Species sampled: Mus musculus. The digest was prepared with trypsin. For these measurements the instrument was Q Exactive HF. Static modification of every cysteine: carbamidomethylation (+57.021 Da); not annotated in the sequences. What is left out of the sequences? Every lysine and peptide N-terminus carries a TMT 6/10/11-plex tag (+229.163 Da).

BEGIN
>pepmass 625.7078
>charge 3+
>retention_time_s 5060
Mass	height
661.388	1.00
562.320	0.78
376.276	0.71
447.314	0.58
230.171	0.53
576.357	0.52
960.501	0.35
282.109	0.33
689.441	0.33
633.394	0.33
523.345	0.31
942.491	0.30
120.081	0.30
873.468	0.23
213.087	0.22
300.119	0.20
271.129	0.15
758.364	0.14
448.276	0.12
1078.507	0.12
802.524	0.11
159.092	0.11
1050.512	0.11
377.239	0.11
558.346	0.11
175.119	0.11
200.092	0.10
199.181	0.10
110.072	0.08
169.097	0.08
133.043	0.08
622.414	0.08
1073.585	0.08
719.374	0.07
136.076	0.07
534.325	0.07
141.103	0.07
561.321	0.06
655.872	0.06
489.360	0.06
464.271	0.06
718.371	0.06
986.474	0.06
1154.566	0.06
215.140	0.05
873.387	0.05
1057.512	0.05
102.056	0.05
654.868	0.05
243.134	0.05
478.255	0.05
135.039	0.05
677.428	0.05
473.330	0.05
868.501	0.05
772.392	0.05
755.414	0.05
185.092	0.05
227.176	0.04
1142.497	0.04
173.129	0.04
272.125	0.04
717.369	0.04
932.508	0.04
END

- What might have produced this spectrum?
  FANVPDSILLEAK (0.99)

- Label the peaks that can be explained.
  [(102.056, "imm. E"), (120.081, "imm. F"), (185.092, "PD-CO internal"), (199.181, "IL-CO internal"), (213.087, "PD internal"), (215.140, "LE-CO internal"), (227.176, "IL internal"), (230.171, "cleaved tag"), (243.134, "LE internal"), (282.109, "PDS-H2O internal"), (300.119, "PDS internal"), (376.276, "y1"), (377.239, "b1"), (447.314, "y2"), (448.276, "b2"), (534.325, "a3"), (558.346, "y3-H2O"), (562.320, "b3"), (576.357, "y3"), (633.394, "a4"), (661.388, "b4"), (689.441, "y4"), (802.524, "y5"), (873.468, "b6"), (932.508, "a7"), (942.491, "b7-H2O"), (960.501, "b7"), (1073.585, "b8")]

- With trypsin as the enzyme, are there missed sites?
  It has none.

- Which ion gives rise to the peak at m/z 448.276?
  The peak at m/z 448.276 comes from b2, that is, the first 2 residues (FA), charge 1+.

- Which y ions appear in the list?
  y1, y2, y3, y4 and y5.

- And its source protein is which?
  Pogo transposable element with ZNF domain (Pogz, Q8BZH4), residues 1179 to 1191.